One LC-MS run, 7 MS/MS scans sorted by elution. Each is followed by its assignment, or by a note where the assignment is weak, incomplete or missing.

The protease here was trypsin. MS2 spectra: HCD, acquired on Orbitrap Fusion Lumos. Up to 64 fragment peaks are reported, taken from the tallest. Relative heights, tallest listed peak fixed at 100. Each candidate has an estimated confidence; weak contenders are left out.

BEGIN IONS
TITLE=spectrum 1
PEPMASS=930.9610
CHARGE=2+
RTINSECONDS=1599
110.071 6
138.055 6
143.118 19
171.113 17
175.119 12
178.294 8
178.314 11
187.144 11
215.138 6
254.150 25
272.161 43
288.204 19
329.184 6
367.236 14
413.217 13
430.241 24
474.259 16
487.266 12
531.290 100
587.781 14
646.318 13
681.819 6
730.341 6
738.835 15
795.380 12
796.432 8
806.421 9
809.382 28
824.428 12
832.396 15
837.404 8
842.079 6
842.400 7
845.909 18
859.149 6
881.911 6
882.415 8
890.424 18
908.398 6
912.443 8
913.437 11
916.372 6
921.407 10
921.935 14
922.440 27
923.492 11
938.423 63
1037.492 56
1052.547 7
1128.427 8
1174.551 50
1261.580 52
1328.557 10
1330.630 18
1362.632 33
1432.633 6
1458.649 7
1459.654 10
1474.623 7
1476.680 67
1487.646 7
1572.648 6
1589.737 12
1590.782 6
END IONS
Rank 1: not identified

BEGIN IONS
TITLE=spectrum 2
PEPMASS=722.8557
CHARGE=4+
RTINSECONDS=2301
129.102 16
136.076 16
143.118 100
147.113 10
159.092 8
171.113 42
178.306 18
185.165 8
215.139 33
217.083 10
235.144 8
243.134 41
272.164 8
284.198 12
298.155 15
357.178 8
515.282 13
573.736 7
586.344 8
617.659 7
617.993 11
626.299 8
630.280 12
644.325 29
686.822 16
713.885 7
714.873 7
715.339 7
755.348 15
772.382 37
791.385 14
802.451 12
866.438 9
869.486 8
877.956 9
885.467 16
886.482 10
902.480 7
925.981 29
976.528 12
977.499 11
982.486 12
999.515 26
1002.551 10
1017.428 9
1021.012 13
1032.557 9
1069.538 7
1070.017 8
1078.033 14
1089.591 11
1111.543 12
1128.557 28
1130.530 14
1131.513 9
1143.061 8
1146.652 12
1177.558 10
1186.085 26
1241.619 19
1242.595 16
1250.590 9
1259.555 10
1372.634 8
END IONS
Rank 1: AVIESENSAERDQLLENLQE[+57.0215]GMEVK (less likely) or AVIESENSAERDQLLE[+57.0215]NLQEGMEVK (less likely) or AVIESENSAERDQLLENLQEGME[+57.0215]VK (less likely) or AVIESENSAERDQLLENLQEGM[+57.0215]EVK (less likely)
The peaks do not settle the modification site.
Fragment ions under the best match: {"129.102": "y1-H2O", "143.118": "a2", "147.113": "y1", "171.113": "b2", "284.198": "b3", "357.178": "internal DQL", "715.339": "b13++", "1021.012": "y17-H2O++"}

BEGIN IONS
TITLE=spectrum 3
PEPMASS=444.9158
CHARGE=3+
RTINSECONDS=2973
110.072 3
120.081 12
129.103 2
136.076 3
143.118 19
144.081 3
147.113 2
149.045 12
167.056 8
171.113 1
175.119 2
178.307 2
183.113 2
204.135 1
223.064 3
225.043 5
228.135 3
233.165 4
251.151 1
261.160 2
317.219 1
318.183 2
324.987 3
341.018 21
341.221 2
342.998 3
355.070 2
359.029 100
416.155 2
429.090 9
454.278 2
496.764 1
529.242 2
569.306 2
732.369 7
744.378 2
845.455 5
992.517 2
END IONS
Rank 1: [+57.0215]-IGLFLYDHLGK (more likely than not)
Fragment ions: {"110.072": "H immonium", "120.081": "F immonium", "129.103": "y1-H2O", "136.076": "Y immonium", "143.118": "a1", "147.113": "y1", "171.113": "b1", "204.135": "y2", "228.135": "b2", "317.219": "y3", "318.183": "internal GLF", "341.221": "b3", "416.155": "internal YDH", "454.278": "y4", "496.764": "y8++", "529.242": "internal LYDH", "569.306": "y5", "732.369": "y6", "845.455": "y7", "992.517": "y8"}

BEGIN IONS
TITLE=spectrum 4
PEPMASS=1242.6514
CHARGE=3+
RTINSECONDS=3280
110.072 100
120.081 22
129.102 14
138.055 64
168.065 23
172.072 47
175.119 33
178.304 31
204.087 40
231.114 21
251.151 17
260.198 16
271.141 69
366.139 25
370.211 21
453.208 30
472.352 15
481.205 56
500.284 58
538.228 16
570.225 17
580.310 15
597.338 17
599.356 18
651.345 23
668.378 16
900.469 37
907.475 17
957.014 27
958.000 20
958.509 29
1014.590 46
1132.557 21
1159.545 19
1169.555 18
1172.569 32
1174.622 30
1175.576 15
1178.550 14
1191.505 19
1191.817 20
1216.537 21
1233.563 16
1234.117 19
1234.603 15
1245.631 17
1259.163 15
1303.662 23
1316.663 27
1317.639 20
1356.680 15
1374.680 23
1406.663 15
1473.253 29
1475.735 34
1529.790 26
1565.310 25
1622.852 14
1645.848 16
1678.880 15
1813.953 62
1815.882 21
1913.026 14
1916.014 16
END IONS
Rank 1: unassigned

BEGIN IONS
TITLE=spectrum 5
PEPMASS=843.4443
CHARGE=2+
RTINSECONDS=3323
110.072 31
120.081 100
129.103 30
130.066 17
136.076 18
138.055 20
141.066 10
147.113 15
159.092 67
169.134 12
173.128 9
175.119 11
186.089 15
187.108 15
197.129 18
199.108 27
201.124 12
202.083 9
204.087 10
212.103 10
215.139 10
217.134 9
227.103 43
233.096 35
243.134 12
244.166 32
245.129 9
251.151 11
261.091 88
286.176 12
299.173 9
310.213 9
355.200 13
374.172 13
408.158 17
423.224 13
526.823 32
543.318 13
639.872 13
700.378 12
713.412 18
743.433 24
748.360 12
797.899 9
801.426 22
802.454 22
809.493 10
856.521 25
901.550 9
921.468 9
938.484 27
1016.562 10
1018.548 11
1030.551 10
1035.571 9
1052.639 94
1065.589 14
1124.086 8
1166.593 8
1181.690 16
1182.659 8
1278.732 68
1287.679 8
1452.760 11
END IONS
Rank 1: not identified

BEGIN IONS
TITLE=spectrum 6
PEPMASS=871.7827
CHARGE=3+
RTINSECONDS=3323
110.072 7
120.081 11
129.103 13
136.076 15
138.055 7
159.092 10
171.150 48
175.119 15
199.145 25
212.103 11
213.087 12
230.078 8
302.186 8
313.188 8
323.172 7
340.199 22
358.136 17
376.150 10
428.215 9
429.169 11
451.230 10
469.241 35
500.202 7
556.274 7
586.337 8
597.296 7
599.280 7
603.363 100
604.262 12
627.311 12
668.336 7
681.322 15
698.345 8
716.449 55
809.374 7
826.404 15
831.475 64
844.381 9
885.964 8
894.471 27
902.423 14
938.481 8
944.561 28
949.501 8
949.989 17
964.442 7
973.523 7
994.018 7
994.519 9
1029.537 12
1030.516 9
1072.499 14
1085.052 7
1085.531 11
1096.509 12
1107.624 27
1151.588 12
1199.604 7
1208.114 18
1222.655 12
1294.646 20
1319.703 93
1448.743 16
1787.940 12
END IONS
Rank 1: VVNDPTAQ[+0.9840]PNKEPDYLDIPAFLR (about even) or VVN[+0.9840]DPTAQPNKEPDYLDIPAFLR (less likely)
The peaks do not settle the modification site.
Fragment ions under the best match: {"120.081": "F immonium", "136.076": "Y immonium", "171.150": "a2", "175.119": "y1", "199.145": "b2", "212.103": "internal PN", "213.087": "internal DP", "230.078": "internal ND", "302.186": "y5++", "313.188": "b3", "340.199": "internal PNK", "376.150": "internal PDY", "428.215": "b4", "469.241": "internal Q[+0.9840]PNK", "586.337": "y5-NH3", "603.363": "y5", "604.262": "internal PDYLD", "681.322": "internal PNKEPD", "716.449": "y6", "809.374": "b8-NH3", "826.404": "b8", "831.475": "y7", "885.964": "y15-NH3++", "894.471": "y15++", "944.561": "y8", "949.989": "y16-H2O++", "994.519": "y17++", "1085.052": "y19-NH3++", "1107.624": "y9", "1222.655": "y10", "1294.646": "b12", "1319.703": "y11", "1448.743": "y12", "1787.940": "y15"}

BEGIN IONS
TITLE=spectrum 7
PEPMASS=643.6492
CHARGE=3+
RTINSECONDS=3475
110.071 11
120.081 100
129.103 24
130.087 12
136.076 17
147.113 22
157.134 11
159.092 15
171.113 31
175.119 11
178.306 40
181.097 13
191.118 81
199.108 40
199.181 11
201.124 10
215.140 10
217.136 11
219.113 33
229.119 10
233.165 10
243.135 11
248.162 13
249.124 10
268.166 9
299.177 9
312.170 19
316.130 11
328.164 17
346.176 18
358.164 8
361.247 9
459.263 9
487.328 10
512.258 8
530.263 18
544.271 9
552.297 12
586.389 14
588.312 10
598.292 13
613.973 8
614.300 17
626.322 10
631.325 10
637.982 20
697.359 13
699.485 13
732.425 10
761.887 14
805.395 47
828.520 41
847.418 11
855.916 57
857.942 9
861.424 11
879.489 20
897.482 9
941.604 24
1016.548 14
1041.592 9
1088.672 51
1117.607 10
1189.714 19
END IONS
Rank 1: unknown